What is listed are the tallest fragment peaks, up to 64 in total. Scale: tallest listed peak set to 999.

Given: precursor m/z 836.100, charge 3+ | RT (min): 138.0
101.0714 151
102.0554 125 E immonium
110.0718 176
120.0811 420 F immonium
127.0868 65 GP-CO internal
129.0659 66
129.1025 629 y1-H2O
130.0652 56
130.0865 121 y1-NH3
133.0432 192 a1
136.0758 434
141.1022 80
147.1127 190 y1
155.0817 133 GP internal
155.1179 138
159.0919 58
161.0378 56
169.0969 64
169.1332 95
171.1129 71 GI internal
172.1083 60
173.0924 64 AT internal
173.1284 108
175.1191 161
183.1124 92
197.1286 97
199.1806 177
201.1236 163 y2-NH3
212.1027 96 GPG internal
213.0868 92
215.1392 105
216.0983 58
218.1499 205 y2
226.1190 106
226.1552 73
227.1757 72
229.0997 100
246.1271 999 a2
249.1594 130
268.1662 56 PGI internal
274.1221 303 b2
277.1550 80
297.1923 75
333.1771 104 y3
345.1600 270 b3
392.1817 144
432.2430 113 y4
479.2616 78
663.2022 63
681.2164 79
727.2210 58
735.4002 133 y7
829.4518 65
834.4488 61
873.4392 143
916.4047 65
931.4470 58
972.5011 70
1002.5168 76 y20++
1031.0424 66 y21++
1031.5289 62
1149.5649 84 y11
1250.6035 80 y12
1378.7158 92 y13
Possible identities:
1. C[+57.0215]LATGPGIASTVKTGEEVGFVVDAK (very strong)
PTMs: carbamidomethylation on C1
Monoisotopic mass: 2505.2785 Da
Source protein: Filamin-B (FLNB, O75369)
Protein positions: 1617-1641
Residues the ladder does not order: C1-L2, P6-V12, G15-V18, G19-V21

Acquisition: Sample from Homo sapiens. Experimental condition: material: peripheral blood mononuclear cells; treatment: inflammatory stimulation plus dexamethasone; extract: nuclear proteins; method: Q Exactive LC-MS/MS. Peptides were generated by digestion with trypsin. The method of fragmentation was HCD.